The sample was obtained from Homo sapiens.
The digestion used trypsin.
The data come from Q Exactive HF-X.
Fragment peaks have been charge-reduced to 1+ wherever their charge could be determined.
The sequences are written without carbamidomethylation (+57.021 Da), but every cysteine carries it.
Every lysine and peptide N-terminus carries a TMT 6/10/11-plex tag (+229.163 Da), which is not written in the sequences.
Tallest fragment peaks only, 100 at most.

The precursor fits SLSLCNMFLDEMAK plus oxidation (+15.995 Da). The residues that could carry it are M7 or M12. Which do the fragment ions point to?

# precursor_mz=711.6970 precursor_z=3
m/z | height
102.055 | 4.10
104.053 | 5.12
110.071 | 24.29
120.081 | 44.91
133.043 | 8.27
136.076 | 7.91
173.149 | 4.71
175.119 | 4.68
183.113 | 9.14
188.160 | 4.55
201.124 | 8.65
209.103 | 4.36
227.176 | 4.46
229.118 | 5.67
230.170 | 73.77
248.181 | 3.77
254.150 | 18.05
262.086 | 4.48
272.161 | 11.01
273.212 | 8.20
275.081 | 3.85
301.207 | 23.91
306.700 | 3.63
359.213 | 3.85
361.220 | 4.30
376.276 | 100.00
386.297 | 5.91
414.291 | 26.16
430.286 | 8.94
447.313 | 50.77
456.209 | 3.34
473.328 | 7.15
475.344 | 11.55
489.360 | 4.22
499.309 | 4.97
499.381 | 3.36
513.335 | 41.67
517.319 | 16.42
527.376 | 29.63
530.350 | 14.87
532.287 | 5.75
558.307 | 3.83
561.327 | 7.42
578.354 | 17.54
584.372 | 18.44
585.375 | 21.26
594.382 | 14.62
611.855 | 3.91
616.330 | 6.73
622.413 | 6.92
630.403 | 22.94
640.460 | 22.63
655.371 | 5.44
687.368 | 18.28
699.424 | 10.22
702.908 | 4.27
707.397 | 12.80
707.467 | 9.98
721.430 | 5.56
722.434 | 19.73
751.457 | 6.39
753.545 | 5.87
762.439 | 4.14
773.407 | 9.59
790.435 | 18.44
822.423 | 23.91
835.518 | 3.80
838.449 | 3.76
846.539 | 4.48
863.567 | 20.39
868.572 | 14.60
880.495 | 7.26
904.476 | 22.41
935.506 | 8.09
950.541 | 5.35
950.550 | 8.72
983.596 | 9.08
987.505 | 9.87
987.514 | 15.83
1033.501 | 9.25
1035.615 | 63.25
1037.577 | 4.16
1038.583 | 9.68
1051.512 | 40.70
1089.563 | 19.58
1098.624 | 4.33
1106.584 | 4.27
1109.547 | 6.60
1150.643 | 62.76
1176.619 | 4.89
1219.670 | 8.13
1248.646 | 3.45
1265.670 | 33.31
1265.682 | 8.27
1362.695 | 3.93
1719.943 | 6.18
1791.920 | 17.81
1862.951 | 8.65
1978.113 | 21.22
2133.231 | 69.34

M7 bears the modification, and the peptide is SLSLCNM[Oxidation]FLDEMAK. ion(s): y3 at 578.354, y5 at 822.423 and b7 at 1051.512 | fits: M7 | does not fit: M12.

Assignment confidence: 0.99
Fragment assignments:
376.276,y1
230.170,whole tag
447.313,y2
120.081,imm. F
1051.512,b7
822.423,y5
630.403,b4
904.476,b6
790.435,b5
578.354,y3
517.319,b3
987.514,b7-CH4SO
707.397,y4
1033.501,b7-H2O
430.286,b2
133.043,imm. C(cam)
935.506,y6
561.327,y3-NH3
104.053,imm. M
499.309,b3-H2O
762.439,a5
102.055,imm. E
1362.695,b10-CH4SO